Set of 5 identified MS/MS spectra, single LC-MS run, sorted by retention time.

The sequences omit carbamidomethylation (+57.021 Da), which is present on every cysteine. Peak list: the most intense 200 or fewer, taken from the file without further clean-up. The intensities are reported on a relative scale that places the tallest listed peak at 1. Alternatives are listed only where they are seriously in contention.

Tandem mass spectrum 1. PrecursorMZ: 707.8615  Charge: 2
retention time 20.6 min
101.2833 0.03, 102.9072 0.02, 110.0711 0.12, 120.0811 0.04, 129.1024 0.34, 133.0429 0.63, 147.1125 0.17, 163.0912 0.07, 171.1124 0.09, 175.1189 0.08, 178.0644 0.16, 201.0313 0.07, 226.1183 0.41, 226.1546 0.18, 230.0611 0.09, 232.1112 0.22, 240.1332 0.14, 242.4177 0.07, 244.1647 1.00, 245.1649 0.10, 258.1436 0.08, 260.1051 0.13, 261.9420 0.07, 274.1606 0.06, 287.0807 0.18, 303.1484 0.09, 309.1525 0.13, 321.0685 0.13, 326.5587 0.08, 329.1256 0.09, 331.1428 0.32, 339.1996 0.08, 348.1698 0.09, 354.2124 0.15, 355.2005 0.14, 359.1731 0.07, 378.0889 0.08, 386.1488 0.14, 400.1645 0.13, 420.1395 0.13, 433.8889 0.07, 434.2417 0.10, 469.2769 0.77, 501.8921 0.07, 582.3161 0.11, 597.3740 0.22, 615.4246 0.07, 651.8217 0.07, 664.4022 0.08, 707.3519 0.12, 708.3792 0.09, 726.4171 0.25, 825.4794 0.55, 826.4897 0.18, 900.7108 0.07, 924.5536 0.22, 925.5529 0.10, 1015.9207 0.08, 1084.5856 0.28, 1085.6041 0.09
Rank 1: LGCCVVEKPQPK
Chance of being right: 0.99
Labelled peaks:
- 129.10: y1-H2O
- 133.04: immonium C(cam)
- 147.11: y1
- 171.11: b2
- 226.12: int PQ
- 226.15: y2-H2O
- 232.11: int CV-CO
- 240.13: int EK-H2O
- 244.16: y2
- 258.14: int EK
- 260.11: int CV
- 303.15: a3
- 321.07: int CC
- 331.14: b3
- 354.21: y3-H2O
- 355.20: y3-NH3
- 359.17: int CVV
- 378.09: int GCC
- 420.14: int CCV
- 469.28: y4
- 597.37: y5
- 726.42: y6
- 825.48: y7
- 826.49: y7 isotope
- 924.55: y8
- 925.55: y8 isotope
- 1084.59: y9

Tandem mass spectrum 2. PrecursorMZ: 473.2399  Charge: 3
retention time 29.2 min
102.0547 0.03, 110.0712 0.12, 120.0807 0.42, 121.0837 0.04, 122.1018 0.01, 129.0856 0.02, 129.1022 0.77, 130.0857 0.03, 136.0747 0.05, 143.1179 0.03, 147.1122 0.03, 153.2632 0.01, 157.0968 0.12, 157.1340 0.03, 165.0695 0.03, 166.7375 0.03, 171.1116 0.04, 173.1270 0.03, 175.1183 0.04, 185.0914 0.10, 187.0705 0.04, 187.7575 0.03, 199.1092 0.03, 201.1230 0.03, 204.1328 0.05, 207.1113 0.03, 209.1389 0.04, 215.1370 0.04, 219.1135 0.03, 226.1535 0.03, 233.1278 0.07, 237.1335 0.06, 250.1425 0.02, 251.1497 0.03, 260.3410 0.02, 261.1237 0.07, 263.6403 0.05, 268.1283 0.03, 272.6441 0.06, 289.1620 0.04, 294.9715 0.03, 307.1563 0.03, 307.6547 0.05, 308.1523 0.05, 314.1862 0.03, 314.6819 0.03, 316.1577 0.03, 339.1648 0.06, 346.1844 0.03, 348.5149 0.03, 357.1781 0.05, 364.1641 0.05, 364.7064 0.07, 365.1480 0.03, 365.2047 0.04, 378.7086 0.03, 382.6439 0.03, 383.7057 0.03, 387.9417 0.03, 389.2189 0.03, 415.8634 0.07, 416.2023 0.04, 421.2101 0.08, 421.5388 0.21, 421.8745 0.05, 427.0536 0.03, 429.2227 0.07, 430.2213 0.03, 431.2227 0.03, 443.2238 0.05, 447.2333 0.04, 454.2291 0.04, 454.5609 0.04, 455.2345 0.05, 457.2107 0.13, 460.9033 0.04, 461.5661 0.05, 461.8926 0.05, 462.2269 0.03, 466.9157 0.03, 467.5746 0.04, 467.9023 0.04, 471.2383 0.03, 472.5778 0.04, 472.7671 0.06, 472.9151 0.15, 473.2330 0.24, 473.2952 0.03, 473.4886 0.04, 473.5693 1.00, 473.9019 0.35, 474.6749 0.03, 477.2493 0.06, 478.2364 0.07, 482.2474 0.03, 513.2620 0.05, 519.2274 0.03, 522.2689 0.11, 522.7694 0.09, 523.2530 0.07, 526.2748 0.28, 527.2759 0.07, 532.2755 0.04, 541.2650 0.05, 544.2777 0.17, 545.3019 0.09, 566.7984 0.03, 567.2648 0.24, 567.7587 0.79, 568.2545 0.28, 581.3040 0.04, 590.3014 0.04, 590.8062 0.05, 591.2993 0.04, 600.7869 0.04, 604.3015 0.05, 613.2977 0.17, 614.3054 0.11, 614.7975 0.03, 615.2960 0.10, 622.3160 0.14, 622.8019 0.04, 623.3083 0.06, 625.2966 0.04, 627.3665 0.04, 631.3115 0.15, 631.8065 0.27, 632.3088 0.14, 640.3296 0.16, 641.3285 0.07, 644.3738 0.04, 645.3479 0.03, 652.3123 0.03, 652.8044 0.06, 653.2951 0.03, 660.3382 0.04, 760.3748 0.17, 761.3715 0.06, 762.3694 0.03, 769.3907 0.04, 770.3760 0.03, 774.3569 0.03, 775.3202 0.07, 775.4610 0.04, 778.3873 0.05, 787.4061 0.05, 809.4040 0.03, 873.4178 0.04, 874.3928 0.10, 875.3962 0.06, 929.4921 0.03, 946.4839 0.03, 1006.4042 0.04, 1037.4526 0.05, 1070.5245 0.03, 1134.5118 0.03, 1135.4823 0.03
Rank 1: GVKPYVCHLCGK
Chance of being right: 0.99
Labelled peaks:
- 110.07: immonium H
- 129.10: a2
- 130.09: y1-NH3
- 136.07: immonium Y
- 147.11: y1
- 157.10: b2
- 204.13: y2
- 307.65: y5++
- 364.16: y3
- 389.22: int KPY
- 421.21: y10+++
- 454.23: y11+++
- 454.56: y11+++ isotope
- 471.24: b8++
- 477.25: y4
- 545.30: b5
- 567.26: y9++
- 622.80: y10-NH3++
- 631.31: y10++
- 644.37: b6
- 873.42: y7

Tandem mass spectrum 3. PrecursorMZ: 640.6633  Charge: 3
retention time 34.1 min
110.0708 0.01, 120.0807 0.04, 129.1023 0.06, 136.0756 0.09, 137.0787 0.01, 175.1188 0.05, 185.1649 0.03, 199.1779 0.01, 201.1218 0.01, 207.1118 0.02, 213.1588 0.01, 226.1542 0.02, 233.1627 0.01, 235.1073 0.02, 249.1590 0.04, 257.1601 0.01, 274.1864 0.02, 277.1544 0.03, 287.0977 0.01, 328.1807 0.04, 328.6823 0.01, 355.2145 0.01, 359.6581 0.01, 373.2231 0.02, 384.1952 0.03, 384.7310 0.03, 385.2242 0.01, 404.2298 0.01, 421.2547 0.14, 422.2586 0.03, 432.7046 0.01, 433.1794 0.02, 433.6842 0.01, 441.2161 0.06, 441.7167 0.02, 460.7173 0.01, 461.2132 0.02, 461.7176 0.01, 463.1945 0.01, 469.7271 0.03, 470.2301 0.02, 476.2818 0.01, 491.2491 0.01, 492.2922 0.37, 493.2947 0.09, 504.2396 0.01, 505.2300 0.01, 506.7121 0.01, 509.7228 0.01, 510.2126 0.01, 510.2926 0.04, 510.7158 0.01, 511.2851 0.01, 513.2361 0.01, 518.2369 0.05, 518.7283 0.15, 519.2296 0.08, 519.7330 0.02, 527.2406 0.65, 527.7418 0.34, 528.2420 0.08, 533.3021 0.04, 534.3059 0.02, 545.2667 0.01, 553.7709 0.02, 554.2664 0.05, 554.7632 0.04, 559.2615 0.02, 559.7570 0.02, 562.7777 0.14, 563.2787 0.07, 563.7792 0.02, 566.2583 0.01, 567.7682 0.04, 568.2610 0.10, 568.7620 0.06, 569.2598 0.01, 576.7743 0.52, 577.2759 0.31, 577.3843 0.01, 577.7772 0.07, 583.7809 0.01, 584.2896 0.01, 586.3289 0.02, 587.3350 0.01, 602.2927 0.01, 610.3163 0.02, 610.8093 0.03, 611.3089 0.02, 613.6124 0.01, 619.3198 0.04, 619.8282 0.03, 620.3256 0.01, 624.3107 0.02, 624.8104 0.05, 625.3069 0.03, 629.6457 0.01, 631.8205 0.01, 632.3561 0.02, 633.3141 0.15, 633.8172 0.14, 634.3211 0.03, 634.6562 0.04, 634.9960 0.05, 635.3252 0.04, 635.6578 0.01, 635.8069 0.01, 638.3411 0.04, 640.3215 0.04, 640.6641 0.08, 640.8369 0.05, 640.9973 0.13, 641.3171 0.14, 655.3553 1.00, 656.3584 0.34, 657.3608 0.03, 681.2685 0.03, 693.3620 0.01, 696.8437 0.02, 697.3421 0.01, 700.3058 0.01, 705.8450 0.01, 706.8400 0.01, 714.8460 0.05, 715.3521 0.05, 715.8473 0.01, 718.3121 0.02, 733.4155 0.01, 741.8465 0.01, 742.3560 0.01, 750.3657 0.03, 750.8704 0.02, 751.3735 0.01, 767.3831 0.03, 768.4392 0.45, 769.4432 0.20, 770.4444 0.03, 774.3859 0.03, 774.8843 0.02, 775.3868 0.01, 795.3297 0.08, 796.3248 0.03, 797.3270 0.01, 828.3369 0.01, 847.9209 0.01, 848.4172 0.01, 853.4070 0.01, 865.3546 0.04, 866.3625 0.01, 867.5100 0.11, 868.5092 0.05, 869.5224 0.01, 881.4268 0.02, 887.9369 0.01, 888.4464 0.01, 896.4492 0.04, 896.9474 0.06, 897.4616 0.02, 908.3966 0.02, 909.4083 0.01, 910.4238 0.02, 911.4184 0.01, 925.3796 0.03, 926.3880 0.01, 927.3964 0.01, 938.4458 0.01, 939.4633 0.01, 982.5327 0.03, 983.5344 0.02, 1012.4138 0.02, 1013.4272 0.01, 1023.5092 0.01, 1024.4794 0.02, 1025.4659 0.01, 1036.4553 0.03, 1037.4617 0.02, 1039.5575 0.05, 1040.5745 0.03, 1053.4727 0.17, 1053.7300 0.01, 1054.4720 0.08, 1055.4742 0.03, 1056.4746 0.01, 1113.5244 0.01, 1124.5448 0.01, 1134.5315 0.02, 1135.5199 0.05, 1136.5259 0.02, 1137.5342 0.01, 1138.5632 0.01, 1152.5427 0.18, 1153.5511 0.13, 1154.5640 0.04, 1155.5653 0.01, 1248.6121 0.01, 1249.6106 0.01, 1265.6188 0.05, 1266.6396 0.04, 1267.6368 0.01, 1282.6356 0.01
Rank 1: KPFHQENGDVIYAFVR
Chance of being right: 0.99
Labelled peaks:
- 110.07: immonium H
- 120.08: immonium F
- 136.08: immonium Y
- 137.08: immonium Y isotope
- 175.12: y1
- 185.16: int VI-CO
- 207.11: int YA-CO
- 213.16: int VI
- 226.15: b2
- 235.11: int YA
- 249.16: int IY-CO
- 257.16: y2-NH3
- 274.19: y2
- 277.15: int IY
- 287.10: int NGD
- 328.18: y5++
- 328.68: y5++ isotope
- 355.21: b3-H2O
- 373.22: b3
- 384.20: b6++
- 404.23: y3-NH3
- 421.25: y3
- 422.26: y3 isotope
- 432.70: b7-NH3++
- 441.22: b7++
- 441.72: b7++ isotope
- 460.72: b8-H2O++
- 461.21: b8-NH3++
- 461.72: b8-NH3++ isotope
- 469.73: b8++
- 470.23: b8++ isotope
- 491.25: int DVIY
- 492.29: y4
- 493.29: y4 isotope
- 518.24: b9-H2O++
- 518.73: b9-NH3++
- 519.23: b9-NH3++ isotope
- 519.73: b9-NH3++ 2nd isotope
- 527.24: b9++
- 527.74: b9++ isotope
- 528.24: b9++ 2nd isotope
- 567.77: b10-H2O++
- 568.26: b10-NH3++
- 568.76: b10-NH3++ isotope
- 569.26: b10-NH3++ 2nd isotope
- 576.77: b10++
- 577.28: b10++ isotope
- 577.78: b10++ 2nd isotope
- 624.31: b11-H2O++
- 633.31: b11++
- 633.82: b11++ isotope
- 634.32: b11++ 2nd isotope
- 638.34: b5
- 640.66: precursor+++
- 641.00: precursor+++ isotope
- 655.36: y5
- 656.36: y5 isotope
- 657.36: y5 2nd isotope
- 696.84: y12-H2O++
- 697.34: y12-H2O++ isotope
- 714.85: b12++
- 715.35: b12++ isotope
- 715.85: b12++ 2nd isotope
- 741.85: b13-NH3++
- 750.37: b13++
- 750.87: b13++ isotope
- 751.37: b13++ 2nd isotope
- 767.38: b6
- 768.44: y6
- 769.44: y6 isotope
- 770.44: y6 2nd isotope
- 774.39: y13++
- 774.88: y13++ isotope
- 775.39: y13++ 2nd isotope
- 847.92: y14++
- 848.42: y14++ isotope
- 867.51: y7
- 868.51: y7 isotope
- 881.43: b7
- 887.94: y15-NH3++
- 888.45: y15-NH3++ isotope
- 896.45: y15++
- 896.95: y15++ isotope
- 938.45: b8
- 982.53: y8
- 983.53: y8 isotope
- 1036.46: b9-NH3
- 1037.46: b9-NH3 isotope
- 1039.56: y9
- 1053.47: b9
- 1054.47: b9 isotope
- 1055.47: b9 2nd isotope
- 1056.47: b9 3rd isotope
- 1124.54: a10
- 1134.53: b10-H2O
- 1135.52: b10-NH3
- 1136.53: b10-NH3 isotope
- 1137.53: b10-NH3 2nd isotope
- 1152.54: b10
- 1153.55: b10 isotope
- 1154.56: b10 2nd isotope
- 1155.57: b10 3rd isotope
- 1265.62: b11
- 1282.64: y11

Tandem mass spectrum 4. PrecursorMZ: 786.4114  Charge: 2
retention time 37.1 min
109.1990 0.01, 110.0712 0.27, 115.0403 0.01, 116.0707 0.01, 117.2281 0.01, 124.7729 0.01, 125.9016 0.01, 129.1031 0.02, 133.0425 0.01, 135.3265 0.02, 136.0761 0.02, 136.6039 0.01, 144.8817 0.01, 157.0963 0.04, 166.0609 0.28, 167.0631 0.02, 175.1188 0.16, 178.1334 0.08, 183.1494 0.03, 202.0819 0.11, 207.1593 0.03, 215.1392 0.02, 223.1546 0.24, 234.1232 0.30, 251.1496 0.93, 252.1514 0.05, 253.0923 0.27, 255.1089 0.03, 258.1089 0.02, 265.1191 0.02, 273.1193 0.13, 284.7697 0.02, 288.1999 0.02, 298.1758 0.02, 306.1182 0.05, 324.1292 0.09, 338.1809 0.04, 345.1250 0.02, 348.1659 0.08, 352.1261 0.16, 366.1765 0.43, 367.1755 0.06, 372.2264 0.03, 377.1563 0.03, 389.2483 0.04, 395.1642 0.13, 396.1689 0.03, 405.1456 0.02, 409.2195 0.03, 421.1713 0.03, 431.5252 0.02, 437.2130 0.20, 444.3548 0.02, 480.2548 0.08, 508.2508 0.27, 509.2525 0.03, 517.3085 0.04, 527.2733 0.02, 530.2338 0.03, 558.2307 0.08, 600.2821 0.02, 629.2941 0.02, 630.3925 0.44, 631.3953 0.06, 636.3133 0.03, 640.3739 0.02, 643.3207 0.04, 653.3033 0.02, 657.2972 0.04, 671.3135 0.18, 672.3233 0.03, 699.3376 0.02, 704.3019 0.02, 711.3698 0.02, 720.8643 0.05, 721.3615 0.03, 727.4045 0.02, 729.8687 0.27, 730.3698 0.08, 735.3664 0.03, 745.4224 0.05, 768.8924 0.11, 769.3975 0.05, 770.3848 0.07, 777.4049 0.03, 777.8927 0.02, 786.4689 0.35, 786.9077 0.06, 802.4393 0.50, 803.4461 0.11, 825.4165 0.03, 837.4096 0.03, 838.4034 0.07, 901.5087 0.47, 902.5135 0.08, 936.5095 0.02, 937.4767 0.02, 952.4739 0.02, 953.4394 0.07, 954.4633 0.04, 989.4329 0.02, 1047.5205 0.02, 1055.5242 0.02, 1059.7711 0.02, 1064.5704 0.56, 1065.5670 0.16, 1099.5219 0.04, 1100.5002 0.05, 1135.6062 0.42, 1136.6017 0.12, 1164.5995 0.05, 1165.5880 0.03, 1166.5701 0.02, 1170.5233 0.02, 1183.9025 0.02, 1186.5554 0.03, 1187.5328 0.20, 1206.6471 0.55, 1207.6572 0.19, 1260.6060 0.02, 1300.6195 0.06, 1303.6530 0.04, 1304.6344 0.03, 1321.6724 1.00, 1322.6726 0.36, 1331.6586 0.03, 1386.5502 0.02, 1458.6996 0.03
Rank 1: LHDAAYVGDLQTLR
Chance of being right: 0.99
Labelled peaks:
- 110.07: immonium H
- 129.10: int VG-CO
- 136.08: immonium Y
- 157.10: int VG
- 175.12: y1
- 215.14: int TL
- 223.15: a2
- 251.15: b2
- 252.15: b2 isotope
- 253.09: int HD
- 258.11: int DAA
- 288.20: y2
- 324.13: int HDA
- 338.18: a3
- 348.17: b3-H2O
- 366.18: b3
- 372.23: y3-NH3
- 389.25: y3
- 395.16: int HDAA
- 396.17: int HDAA isotope
- 409.22: a4
- 421.17: int DAAY
- 437.21: b4
- 480.25: a5
- 508.25: b5
- 509.25: b5 isotope
- 517.31: y4
- 630.39: y5
- 631.40: y5 isotope
- 643.32: a6
- 653.30: b6-H2O
- 671.31: b6
- 720.86: y13-H2O++
- 721.36: y13-H2O++ isotope
- 727.40: y6-H2O
- 729.87: y13++
- 730.37: y13++ isotope
- 745.42: y6
- 770.38: b7
- 777.40: precursor-H2O++
- 777.89: precursor-NH3++
- 802.44: y7
- 803.45: y7 isotope
- 901.51: y8
- 902.51: y8 isotope
- 1064.57: y9
- 1065.57: y9 isotope
- 1135.61: y10
- 1136.60: y10 isotope
- 1206.65: y11
- 1207.66: y11 isotope
- 1303.65: y12-H2O
- 1304.63: y12-NH3
- 1321.67: y12
- 1322.67: y12 isotope

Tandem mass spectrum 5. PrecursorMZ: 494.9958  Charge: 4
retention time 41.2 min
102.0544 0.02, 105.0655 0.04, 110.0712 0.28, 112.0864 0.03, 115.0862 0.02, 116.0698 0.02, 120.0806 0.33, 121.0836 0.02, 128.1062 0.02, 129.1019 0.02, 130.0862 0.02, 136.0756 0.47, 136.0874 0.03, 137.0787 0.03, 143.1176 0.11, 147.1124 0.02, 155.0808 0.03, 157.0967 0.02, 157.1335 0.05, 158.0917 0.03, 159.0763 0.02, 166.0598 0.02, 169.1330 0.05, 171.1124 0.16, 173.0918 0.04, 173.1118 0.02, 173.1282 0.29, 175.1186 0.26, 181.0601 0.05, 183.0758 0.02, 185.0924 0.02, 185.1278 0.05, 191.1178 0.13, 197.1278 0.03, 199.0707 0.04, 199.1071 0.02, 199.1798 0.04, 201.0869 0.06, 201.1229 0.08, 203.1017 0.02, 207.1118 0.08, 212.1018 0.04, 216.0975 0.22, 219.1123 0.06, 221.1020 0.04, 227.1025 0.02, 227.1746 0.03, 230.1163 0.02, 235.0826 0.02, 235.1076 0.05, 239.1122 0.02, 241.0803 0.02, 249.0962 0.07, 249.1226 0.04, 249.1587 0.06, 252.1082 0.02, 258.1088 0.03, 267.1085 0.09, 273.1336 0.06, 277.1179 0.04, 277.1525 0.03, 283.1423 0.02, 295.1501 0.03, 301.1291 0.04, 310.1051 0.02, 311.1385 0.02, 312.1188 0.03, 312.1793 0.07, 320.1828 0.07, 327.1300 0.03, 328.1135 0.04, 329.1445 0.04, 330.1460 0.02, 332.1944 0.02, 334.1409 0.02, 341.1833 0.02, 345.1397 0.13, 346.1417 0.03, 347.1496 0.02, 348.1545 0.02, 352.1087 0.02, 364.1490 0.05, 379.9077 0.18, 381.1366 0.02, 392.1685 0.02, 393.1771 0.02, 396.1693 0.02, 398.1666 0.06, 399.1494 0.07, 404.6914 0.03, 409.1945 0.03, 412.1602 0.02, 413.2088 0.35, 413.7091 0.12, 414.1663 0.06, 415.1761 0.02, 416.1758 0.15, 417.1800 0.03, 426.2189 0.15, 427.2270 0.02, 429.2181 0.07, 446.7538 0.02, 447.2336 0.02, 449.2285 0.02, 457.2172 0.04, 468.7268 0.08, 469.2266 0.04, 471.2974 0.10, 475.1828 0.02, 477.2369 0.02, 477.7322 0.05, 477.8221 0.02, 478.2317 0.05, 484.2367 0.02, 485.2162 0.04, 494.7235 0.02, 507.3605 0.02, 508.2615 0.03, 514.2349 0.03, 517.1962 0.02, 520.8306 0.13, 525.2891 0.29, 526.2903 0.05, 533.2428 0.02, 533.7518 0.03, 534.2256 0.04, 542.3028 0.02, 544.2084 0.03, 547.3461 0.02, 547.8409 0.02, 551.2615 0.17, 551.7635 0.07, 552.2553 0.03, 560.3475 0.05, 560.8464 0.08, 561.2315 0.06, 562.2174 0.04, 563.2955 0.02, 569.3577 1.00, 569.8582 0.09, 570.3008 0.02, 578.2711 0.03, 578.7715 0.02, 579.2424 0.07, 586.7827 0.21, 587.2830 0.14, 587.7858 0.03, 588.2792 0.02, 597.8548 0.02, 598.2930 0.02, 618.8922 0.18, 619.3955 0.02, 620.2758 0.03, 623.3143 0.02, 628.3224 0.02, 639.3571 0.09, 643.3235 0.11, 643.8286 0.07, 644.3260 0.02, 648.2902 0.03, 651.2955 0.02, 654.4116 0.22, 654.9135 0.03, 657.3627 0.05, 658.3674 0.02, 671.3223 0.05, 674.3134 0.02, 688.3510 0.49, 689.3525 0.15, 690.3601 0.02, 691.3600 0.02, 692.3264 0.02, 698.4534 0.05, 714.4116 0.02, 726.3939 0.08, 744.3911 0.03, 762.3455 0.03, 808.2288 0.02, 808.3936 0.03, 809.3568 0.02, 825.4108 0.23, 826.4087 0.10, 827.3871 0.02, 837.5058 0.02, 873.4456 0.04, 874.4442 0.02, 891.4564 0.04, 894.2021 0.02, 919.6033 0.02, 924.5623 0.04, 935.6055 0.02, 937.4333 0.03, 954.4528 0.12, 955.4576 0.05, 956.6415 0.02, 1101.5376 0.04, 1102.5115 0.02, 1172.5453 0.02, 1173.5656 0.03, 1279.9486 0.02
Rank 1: SQEAYLLAFEHYVNHR
Chance of being right: 0.99
Labelled peaks:
- 102.05: immonium E
- 110.07: immonium H
- 112.09: immonium R-NH3
- 120.08: immonium F
- 121.08: immonium F isotope
- 136.08: immonium Y
- 137.08: immonium Y isotope
- 157.13: int LA-CO
- 158.09: y1-NH3
- 173.09: int EA-CO
- 175.12: y1
- 183.08: int EA-H2O
- 185.13: int LA
- 191.12: int AF-CO
- 199.07: b2-NH3
- 199.18: int LL-CO
- 201.09: int EA
- 207.11: int AY-CO
- 216.10: b2
- 219.11: int AF
- 227.17: int LL
- 235.11: int AY
- 239.11: int EH-CO
- 249.10: int EH-H2O
- 249.12: int FE-CO
- 249.16: int YL-CO
- 252.11: int NH
- 258.11: int QE
- 267.11: int EH
- 273.13: int HY-CO
- 277.12: int FE
- 277.15: int YL
- 295.15: y2-NH3
- 301.13: int HY
- 312.18: y2
- 327.13: b3-H2O
- 328.11: b3-NH3
- 329.14: int QEA
- 330.15: int AFE-H2O
- 332.19: int LAF
- 345.14: b3
- 346.14: int EAY-H2O
- 348.15: int AFE
- 364.15: int EAY
- 398.17: b4-H2O
- 399.15: b4-NH3
- 404.69: y6-NH3++
- 409.19: y3-NH3
- 413.21: y6++
- 413.71: y6++ isotope
- 416.18: b4
- 417.18: b4 isotope
- 426.22: y3
- 429.22: y10+++
- 468.73: y7-H2O++
- 469.23: y7-H2O++ isotope
- 477.24: int EAYL
- 477.73: y7++
- 478.23: y7++ isotope
- 485.22: int AFEH
- 508.26: y4-NH3
- 525.29: y4
- 526.29: y4 isotope
- 551.26: y8++
- 551.76: y8++ isotope
- 561.23: b5-H2O
- 562.22: b5-NH3
- 578.27: y9-NH3++
- 578.77: y9-NH3++ isotope
- 579.24: b5
- 586.78: y9++
- 587.28: y9++ isotope
- 587.79: y9++ 2nd isotope
- 643.32: y10++
- 643.83: y10++ isotope
- 644.33: y10++ 2nd isotope
- 671.32: y5-NH3
- 674.31: b6-H2O
- 688.35: y5
- 689.35: y5 isotope
- 690.36: y5 2nd isotope
- 691.36: y11-NH3++
- 692.33: b6
- 825.41: y6
- 826.41: y6 isotope
- 937.43: y7-NH3
- 954.45: y7
- 955.46: y7 isotope

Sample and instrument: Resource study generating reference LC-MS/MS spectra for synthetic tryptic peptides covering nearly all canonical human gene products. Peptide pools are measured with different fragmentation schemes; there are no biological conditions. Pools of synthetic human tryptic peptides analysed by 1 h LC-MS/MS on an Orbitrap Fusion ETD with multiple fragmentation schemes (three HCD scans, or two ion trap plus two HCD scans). Experimental condition: run type: standard. For these spectra the fragmentation method was HCD. Material: synthetic peptides.